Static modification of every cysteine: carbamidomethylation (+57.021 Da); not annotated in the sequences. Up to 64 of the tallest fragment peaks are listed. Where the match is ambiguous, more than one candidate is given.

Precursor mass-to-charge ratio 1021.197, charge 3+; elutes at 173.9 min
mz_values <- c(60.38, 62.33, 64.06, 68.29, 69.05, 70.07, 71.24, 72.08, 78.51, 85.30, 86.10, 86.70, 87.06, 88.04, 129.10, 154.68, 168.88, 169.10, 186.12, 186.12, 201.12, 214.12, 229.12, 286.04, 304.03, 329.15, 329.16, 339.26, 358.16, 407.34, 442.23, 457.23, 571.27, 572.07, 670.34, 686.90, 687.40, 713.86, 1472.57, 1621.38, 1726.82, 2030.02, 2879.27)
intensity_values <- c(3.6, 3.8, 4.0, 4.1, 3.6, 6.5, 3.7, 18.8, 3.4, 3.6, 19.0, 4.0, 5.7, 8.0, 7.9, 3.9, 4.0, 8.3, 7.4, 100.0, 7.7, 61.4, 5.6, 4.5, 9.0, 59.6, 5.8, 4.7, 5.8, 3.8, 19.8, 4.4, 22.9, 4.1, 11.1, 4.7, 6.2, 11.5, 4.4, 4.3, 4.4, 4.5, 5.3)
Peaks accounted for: 686.90 [y13^2], 214.12 [b2], 329.15 [b3], 442.23 [b4], 571.27 [b5], 670.34 [b6], 87.06 [a1], 186.12 [a2], 201.12 [internal-VT], 229.12 [internal-DL], 358.16 [internal-DLE], 457.23 [internal-VDLE], 70.07 [imm. P], 72.08 [imm. V], 86.10 [imm. L/I], 88.04 [imm. D], 687.40 [y13^2 isotope]
Call: NVDLEVTDAEFEDLVKPFGPTISVALSR
Match confidence: 60%

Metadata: Organism: Cryptococcus neoformans VNI. Conditions of this sample: strain: clinical isolate 2807 (VNI); material: cytoplasmic protein extract of yeast cells; medium: minimal medium. Proteins were subjected to digestion with trypsin. The peptides were measured on Q Exactive HF.